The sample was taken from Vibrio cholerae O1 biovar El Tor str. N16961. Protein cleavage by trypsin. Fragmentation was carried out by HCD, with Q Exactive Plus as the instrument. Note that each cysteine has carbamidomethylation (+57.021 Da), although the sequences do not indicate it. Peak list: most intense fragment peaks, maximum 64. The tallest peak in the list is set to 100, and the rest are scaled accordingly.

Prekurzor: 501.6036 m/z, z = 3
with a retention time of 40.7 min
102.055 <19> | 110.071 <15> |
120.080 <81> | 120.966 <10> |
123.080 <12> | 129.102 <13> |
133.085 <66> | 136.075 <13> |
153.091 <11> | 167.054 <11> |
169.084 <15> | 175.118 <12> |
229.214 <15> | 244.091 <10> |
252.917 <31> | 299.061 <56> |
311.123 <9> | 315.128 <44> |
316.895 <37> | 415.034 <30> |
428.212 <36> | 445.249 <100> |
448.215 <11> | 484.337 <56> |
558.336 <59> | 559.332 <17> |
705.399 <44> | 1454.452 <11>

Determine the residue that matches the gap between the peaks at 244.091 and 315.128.
The step is 71.037; alanine (A) has residue mass 71.037 and matches it.

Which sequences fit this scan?
  NEAILEQFIAQAR [high, 99%]

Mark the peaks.
  175.118 y1
  445.249 y4
  558.336 y5
  705.399 y6
  244.091 b2
  315.128 b3
  428.212 b4
  102.055 Imm-E
  120.080 Imm-F